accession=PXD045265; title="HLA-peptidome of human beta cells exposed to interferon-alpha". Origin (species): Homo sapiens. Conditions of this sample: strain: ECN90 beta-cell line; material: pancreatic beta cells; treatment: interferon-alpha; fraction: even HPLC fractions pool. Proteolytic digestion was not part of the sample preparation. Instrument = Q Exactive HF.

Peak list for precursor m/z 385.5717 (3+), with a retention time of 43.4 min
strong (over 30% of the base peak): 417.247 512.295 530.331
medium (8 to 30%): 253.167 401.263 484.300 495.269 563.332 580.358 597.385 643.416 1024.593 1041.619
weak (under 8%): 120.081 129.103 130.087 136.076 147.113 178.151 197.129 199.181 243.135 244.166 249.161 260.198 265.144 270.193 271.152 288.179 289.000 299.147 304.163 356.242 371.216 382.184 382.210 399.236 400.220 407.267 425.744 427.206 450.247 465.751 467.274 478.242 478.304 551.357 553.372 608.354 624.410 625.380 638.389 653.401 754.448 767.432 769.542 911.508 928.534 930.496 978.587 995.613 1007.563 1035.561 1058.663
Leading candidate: IRNQIIREL [very strong, 99%]
Elemental formula: C50H91N17O14 | Error: +0.1 ppm | Share of listed intensity explained: 64% | Cleavages seen: 5 of 8 | Order not fixed by the main ion series: N3-Q4, R7-L9
Assignments:
243.135	y2-H2O+
253.167	b2-NH3+
270.193	b2+
271.152	int RN
356.242	a3+
399.236	y3-H2O+
400.220	y3-NH3+
417.247	y3+
484.300	a4+
495.269	b4-NH3+
512.295	b4+
530.331	y4+
597.385	a5+
608.354	b5-NH3+
625.380	b5+
643.416	y5+
754.448	y6-NH3+
1024.593	y8-NH3+
1041.619	y8+